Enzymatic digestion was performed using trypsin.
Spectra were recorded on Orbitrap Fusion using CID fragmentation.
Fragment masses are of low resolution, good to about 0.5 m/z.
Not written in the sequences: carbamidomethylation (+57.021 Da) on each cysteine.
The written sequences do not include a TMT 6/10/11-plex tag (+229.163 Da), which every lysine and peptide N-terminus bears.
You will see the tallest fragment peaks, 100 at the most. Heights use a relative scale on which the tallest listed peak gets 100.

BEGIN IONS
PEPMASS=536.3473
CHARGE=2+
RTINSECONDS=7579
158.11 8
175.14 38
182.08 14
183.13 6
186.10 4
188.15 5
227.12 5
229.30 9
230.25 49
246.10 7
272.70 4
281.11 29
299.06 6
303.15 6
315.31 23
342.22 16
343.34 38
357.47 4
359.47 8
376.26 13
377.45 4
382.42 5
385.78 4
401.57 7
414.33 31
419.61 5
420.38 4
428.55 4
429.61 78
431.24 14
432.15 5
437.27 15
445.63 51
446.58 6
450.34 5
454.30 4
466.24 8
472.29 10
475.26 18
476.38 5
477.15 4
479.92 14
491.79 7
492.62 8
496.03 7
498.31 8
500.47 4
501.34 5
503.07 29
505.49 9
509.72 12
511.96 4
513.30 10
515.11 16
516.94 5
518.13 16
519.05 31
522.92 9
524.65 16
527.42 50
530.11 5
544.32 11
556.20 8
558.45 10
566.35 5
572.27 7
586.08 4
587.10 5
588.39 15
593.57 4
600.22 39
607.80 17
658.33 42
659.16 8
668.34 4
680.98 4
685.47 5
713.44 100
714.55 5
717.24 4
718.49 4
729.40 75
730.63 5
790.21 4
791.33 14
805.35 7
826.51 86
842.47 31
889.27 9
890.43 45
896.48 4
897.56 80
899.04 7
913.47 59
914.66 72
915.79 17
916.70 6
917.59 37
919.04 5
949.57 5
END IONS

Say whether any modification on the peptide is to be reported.
None.

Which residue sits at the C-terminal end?
The residue is arginine (R).

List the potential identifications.
- LAWLLAR: confident, 99%

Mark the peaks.
- b4+, 713.44
- b5+, 826.51
- b6+, 897.56
- y6+, 729.40
- precursor-H2O++, 527.42
- y5+, 658.33
- b3+, 600.22
- y1+, 175.14
- b1+, 343.34
- b2+, 414.33
- a1+, 315.31
- y3-NH3+, 342.22
- y4+, 472.29
- y1-NH3+, 158.11
- y5+ 13C, 659.16
- y2+, 246.10
- a3+, 572.27
- b4+ 13C, 714.55
- a4+, 685.47
- y4-H2O+, 454.30

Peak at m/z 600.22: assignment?
What appears at m/z 600.22 is b3+, namely the first 3 residues (LAW), charge 1+.

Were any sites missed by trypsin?
None were missed.

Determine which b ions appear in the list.
b1, b2, b3, b4, b5 and b6.